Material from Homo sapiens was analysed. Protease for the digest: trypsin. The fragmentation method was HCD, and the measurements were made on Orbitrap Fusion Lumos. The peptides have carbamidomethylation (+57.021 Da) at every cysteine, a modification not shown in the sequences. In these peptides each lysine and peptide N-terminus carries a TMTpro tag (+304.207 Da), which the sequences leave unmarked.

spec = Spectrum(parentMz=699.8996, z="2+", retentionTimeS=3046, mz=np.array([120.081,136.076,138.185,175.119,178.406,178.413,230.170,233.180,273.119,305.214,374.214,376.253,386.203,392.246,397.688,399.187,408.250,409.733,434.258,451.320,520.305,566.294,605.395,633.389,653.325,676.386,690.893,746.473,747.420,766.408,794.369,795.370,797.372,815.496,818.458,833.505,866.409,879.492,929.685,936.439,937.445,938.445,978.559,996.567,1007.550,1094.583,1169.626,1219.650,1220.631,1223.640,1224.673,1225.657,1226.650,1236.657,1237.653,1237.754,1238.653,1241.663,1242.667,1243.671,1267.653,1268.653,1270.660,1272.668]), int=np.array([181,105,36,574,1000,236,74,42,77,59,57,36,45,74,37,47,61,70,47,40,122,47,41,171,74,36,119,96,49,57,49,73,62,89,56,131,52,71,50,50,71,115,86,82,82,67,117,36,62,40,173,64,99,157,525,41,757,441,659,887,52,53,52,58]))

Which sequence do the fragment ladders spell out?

Since the precursor at m/z 699.8996 has charge 2+, its neutral mass is 1397.785 Da.

Take water plus a proton (19.018) as the start and read the y series from the C-terminus:
y1 175.119: +156.101 = R
y? 566.294: +391.175 = residues not identified by this step
y? 653.325: +87.031 = S
y? 766.408: +113.083 = L/I
y? 879.492: +113.084 = L/I
y? 1007.550: +128.058 = Q
Intact peptide (MH+) less the final y ion: 391.24 = S with the terminal +304.21

b ladder, starting at 1.007 for a proton, read from the N-terminus:
b1 392.246: +391.239 = S with the terminal +304.21
b2 520.305: +128.059 = Q
b3 633.389: +113.084 = L/I
b4 746.473: +113.084 = L/I
b5 833.505: +87.032 = S
b6 996.567: +163.062 = Y
b8 1224.673: +228.106 = a gap consistent with D + L/I, or E + V, or M + P
Remaining mass between the last b ion and MH+ - H2O: 156.11 = R

Together the steps give SQLLSY[228.106]R, with each open stretch written as its mass. L = Leu or Ile.

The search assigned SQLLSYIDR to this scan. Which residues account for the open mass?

228.106: ID, 228.111 by calculation
The whole peptide comes to 1397.784 Da, against 1397.785 measured.

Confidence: almost certain
Marked peaks: imm(Y) (136.08), y1 (175.12), y2-NH3 (273.12), cleaved tag (305.21), y3-NH3 (386.20), b1 (392.25), b2 (520.31), y4 (566.29), a3 (605.40), b3 (633.39), y5 (653.33), precursor-H2O²⁺ (690.89), b4 (746.47), y6 (766.41), b5-H2O (815.50), b5 (833.51), y7 (879.49), b6-H2O (978.56), b6 (996.57), y8 (1007.55), b8 (1224.67)